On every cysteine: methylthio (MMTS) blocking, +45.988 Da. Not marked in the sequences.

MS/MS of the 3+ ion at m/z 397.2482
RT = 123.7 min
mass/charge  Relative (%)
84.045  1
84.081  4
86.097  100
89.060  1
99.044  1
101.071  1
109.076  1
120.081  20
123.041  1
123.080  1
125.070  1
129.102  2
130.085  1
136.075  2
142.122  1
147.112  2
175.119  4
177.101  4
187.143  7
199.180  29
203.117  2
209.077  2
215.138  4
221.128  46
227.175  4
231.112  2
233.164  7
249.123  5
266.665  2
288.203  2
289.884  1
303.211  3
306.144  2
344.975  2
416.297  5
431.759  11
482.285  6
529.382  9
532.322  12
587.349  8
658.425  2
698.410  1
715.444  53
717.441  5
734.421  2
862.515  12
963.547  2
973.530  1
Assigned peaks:
  147.112 y1 +K
  303.211 y2 +R
  416.297 y3 +L
  529.382 y4 +L
  658.425 y5 +E
  715.444 y6 +G
  862.515 y7 +F
  431.759 y7++
  963.547 y8 +T
  482.285 y8++
  227.175 b2 +II
  532.322 b5 +TFG
  129.102 y1-H2O
  130.085 y1-NH3
  698.410 y6-NH3
  199.180 a2
  187.143 int IT-CO
  215.138 int IT
  221.128 int TF-CO
  231.112 int TF-H2O
  249.123 int TF
  306.144 int TFG
  84.045 immonium E-H2O
  84.081 immonium K-NH3
  86.097 immonium L/I
  120.081 immonium F
Candidate sequences: {"IITFGELLRK": 0.99}
Formula: C56H96N14O14
Theoretical neutral mass: 1188.7230 Da
Error: -0.2 ppm
Share of listed intensity explained: 87%
Backbone bonds with an ion: 8 of 9
Species: Saccharomyces cerevisiae
Residues whose order the peaks leave open: none

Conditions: The sample material stems from Saccharomyces cerevisiae. Yeast grown in YPD to mid-log phase and lysed by cryogrinding with NEM. Lysate was native or urea-denatured, then pulled down with OtUBD or control resin and eluted with glycine pH 2.5. Proteins were MMTS-alkylated, trypsin-digested and analysed by LC-MS/MS on a Q Exactive. The sample: material: whole cell lysate, affinity pulldown eluate; medium: YPD; time: mid-exponential phase. Enzyme: trypsin. Instrument = Q Exactive.